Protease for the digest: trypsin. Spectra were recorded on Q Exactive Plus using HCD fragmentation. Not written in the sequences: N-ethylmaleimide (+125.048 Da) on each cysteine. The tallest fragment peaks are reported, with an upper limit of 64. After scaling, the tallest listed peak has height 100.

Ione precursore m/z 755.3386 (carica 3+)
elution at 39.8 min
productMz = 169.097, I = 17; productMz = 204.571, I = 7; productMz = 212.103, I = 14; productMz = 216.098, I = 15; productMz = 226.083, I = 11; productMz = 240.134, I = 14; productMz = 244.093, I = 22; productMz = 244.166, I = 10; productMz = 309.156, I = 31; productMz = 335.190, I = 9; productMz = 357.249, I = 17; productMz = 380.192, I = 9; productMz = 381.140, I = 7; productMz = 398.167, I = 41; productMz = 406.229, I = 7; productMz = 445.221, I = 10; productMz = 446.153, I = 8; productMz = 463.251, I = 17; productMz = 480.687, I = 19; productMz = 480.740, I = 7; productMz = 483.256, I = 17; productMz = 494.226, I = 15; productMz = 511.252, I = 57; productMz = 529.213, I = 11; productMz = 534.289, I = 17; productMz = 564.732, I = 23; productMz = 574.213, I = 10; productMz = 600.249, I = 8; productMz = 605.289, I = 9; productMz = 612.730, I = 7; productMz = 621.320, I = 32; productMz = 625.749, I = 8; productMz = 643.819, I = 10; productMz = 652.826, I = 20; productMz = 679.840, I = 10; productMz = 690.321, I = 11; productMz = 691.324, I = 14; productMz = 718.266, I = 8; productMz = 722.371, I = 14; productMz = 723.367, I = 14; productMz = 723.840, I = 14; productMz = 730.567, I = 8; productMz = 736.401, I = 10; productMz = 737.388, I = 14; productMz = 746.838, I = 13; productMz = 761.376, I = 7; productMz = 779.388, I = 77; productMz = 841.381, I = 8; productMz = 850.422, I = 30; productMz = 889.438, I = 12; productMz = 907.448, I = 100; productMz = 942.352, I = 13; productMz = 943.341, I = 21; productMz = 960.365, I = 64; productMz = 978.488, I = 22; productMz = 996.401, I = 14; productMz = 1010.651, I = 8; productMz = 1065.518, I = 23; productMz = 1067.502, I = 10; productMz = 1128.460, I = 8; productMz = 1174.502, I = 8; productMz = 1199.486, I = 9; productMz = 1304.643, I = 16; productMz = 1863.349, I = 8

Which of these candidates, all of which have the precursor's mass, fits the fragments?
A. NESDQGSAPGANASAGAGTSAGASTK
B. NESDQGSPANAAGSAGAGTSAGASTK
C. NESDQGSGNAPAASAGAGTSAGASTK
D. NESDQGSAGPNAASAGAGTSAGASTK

The answer is NESDQGSGNAPAASAGAGTSAGASTK, option C.

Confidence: high
Assignments:
335.19,y3
406.23,y4
463.25,y5
534.29,y6
621.32,y7
722.37,y8
779.39,y9
850.42,y10
907.45,y11
978.49,y12
1065.52,y13
1304.64,y16
652.83,y16^2+
244.09,b2
446.15,b4
574.21,b5
718.27,b7
960.37,b10
1128.46,b12
1199.49,b13
761.38,y9-H2O
889.44,y11-H2O
445.22,y11-H2O^2+
480.74,y12-H2O^2+
643.82,y16-H2O^2+
226.08,b2-H2O
942.35,b10-H2O
943.34,b10-NH3
216.10,a2
169.10,AP internal
240.13,APA internal